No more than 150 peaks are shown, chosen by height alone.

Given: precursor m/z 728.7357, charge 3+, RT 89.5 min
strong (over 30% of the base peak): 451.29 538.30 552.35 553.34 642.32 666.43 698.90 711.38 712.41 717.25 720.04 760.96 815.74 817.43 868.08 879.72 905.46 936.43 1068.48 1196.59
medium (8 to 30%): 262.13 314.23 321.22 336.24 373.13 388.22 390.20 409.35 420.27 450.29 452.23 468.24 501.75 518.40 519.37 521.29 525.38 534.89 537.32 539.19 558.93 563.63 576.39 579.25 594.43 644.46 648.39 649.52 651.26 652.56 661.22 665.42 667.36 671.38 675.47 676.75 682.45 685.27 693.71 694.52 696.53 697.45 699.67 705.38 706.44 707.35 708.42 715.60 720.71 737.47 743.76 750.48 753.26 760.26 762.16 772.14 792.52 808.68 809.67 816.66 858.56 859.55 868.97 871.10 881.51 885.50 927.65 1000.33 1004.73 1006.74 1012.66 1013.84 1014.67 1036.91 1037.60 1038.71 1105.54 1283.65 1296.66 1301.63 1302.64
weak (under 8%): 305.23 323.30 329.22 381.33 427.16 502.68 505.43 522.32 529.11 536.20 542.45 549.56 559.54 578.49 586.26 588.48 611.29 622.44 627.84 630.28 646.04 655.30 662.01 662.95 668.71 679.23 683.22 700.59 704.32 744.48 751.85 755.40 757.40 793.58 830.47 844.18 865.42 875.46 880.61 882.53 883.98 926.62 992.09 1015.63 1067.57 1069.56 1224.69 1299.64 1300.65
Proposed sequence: NAQLQSLELAHADQLTK[TMTpro]
Certainty: confident
Other candidates: none in contention
Formula: C88[13C]7H159N25[15N]2O31 | Error: -0.8 ppm | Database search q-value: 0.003 | Organism: Homo sapiens | Precursor neutral mass: 2183.185 Da | Residues whose order the peaks leave open: N1-A2, E8-A10, H11-D13
Identified fragments: 314.23 = b3; 427.16 = b4; 451.29 = y1; 452.23 = y1 iso1; 534.89 = b10++; 552.35 = y2; 594.43 = y8++ or b11-H2O++; 642.32 = b6; 665.42 = y3; 696.53 = b13++; 715.60 = y10++; 755.40 = b7; 760.26 = b14++; 772.14 = y11++; 815.74 = y12++; 879.72 = y13++; 936.43 = y14++; 1000.33 = y15++; 1068.48 = b10; 1069.56 = b10 iso1

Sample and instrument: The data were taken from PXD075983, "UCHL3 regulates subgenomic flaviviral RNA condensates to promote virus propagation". organism=Homo sapiens. The study asks which host proteins associate with Zika virus subgenomic flaviviral RNA (sfRNA) during infection. HEK293 cells expressing a BoxB-tagged sfRNA or a control RNA motif together with the BASU biotin ligase were infected with Zika virus or mock-infected, and biotinylated proteins were captured on streptavidin and quantified by isobaric-labelled LC-MS/MS. Conditions of this sample: strain: HEK293; material: streptavidin pulldown of cell lysate; extract: biotinylated proteins (BASU proximity labelling, streptavidin enrichment); mixed conditions: ZIKV sfRNA-BoxB or control RNA motif, Zika virus or mock infection. The digestion used trypsin. Acquisition: CID on Q Exactive HF. Expect fragment mass errors of up to 0.5 m/z.